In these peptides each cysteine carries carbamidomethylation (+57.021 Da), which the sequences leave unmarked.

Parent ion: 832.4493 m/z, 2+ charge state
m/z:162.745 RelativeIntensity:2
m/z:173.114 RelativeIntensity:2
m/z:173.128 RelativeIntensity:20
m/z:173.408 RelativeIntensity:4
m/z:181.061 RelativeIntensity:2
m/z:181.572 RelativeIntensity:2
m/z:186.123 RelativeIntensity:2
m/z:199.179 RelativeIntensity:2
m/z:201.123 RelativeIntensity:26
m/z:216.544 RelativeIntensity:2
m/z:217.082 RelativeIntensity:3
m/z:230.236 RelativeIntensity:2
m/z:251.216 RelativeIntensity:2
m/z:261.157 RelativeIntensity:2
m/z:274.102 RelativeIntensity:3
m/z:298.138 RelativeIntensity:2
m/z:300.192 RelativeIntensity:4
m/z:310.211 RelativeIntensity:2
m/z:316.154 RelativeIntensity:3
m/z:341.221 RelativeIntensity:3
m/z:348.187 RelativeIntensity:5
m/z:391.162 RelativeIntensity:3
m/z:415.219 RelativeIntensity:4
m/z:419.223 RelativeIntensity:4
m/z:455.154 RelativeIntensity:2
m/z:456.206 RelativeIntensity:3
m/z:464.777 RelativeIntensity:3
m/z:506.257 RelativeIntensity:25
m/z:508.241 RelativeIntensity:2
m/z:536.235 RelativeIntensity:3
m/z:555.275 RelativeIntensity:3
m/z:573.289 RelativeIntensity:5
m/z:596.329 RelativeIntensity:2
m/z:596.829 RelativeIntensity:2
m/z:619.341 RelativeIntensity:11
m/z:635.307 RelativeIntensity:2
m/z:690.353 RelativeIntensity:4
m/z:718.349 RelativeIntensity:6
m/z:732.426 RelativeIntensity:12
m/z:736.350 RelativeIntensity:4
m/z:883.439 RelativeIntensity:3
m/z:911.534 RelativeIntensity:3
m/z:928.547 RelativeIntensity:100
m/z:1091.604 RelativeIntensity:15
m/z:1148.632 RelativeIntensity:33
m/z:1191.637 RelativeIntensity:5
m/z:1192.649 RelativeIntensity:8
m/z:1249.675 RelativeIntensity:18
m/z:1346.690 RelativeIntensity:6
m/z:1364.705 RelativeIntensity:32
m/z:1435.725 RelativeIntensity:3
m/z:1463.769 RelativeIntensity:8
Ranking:
#1 SLVDTGYPVLISASNK - very strong, 99%
Modifications: none
Chemical formula: C74H122N18O25
Error: +0.7 ppm
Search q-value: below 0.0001
Organism: Ferrimicrobium acidiphilum
Neutral mass: 1662.884 Da
Ions assigned:
173.128	a2
201.123	b2
217.082	int. DT
261.157	y2
274.102	int. DTG
300.192	b3
310.211	int. PVL
348.187	y3
415.219	b4
419.223	y4
464.777	y9 2+
506.257	y5
555.275	b6-H2O
573.289	b6
619.341	y6
732.426	y7
736.350	b7
928.547	y9
1091.604	y10
1148.632	y11
1249.675	y12
1346.690	y13-H2O
1364.705	y13
1463.769	y14

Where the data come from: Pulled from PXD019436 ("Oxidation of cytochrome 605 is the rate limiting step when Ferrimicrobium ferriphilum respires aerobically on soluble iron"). The sample is from Ferrimicrobium acidiphilum DSM 19497. The sample: strain: DSM 19497; material: cells. Enzyme: trypsin. Measured on Orbitrap Fusion (HCD).